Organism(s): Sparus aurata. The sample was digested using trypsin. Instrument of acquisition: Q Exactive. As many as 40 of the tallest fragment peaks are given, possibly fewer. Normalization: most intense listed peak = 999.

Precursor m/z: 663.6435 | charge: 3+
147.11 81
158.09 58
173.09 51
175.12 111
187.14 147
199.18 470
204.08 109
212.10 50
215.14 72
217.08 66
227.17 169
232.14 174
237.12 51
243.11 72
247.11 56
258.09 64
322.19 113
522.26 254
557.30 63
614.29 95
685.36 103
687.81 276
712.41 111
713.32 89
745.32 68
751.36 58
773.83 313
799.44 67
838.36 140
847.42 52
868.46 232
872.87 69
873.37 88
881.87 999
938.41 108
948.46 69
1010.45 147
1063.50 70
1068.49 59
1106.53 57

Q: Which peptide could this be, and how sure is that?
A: LLSEGDSEDSRDQPVEGR (confident, 99%)

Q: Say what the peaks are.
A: y1 = 175.12, y2 = 232.14, y5 = 557.30, y6 = 685.36, y9++ = 522.26, y12++ = 687.81, y13++ = 745.32, y14++ = 773.83, y15++ = 838.36, y16++ = 881.87, y17++ = 938.41, b2 = 227.17, y1-NH3 = 158.09, y16-H2O++ = 872.87, y16-NH3++ = 873.37, a2 = 199.18, internal SE = 217.08